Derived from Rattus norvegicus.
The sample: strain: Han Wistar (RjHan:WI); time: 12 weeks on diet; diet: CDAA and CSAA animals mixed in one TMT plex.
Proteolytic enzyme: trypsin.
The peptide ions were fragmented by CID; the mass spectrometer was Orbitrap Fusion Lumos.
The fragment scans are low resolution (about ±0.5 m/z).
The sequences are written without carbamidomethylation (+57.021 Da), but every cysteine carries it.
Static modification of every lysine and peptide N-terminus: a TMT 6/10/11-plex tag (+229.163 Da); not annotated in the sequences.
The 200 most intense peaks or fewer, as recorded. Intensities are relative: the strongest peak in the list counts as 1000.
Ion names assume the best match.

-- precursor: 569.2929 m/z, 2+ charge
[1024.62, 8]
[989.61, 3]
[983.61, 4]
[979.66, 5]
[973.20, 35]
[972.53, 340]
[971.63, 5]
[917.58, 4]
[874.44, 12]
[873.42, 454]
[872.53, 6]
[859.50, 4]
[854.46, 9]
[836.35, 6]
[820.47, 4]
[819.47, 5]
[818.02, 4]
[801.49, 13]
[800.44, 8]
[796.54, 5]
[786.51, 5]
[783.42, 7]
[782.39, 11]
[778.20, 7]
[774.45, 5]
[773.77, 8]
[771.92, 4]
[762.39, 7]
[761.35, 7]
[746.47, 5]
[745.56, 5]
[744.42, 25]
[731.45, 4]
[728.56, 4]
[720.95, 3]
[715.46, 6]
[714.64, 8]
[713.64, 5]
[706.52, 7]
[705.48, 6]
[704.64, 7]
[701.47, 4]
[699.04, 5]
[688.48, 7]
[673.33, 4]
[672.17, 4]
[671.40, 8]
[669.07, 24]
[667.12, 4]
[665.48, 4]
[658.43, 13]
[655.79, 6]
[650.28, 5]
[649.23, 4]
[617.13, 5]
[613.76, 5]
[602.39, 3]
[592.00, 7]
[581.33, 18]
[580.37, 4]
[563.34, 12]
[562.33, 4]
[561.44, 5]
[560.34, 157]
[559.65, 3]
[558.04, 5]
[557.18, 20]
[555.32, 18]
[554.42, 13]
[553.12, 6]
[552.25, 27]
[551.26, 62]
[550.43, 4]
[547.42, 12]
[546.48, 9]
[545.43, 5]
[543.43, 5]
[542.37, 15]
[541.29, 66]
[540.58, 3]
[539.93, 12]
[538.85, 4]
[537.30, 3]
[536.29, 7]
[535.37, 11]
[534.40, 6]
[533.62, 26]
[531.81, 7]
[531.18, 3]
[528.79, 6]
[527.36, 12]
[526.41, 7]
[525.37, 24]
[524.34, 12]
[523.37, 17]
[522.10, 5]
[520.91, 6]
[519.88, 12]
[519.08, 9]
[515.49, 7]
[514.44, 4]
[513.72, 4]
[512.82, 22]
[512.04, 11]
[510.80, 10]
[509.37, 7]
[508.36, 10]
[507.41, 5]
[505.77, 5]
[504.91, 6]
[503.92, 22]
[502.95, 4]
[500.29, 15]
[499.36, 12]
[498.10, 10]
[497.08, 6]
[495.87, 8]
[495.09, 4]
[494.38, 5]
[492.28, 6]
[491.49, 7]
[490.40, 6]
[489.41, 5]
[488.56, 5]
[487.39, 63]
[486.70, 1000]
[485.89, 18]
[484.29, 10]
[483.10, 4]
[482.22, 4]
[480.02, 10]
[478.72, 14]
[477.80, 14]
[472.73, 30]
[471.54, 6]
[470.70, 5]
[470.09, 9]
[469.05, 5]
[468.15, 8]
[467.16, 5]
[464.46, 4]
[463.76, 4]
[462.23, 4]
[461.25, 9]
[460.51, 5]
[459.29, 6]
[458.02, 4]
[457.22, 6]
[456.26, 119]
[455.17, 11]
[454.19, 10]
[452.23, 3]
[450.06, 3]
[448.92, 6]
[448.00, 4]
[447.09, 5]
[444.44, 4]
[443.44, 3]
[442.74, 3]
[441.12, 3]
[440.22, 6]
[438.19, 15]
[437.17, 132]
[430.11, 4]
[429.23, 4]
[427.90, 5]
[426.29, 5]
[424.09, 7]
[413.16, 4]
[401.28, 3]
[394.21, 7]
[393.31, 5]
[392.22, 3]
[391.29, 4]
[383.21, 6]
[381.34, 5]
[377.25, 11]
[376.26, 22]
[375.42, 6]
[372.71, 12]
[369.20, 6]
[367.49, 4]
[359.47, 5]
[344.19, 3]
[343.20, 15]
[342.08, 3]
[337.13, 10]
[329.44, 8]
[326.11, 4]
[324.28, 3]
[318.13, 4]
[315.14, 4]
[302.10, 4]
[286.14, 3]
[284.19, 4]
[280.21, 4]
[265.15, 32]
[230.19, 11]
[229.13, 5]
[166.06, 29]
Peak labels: y1 +F = 166.06, y2 +V = 265.15, y4 +YE = 557.18, b4 = 744.42, b5 +E = 873.42, b6 +V = 972.53, y3-H2O = 376.26, p-H2O++ = 560.34, y4 isotope = 558.04, b4 isotope = 745.56, b5 isotope = 874.44
Peptide matches:
- FGFYEVF: confident
Modifications: only the fixed ones
Molecular formula: C56[13C]4H77N8[15N]O13
Calculated mass: 1136.5745 Da
Mass error: -2.9 ppm
Bonds covered: 4 of 6
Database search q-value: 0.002
Neutral mass: 1136.571 Da
Termini: one end was not made by the enzyme
Stretches of unproven order: F1-F3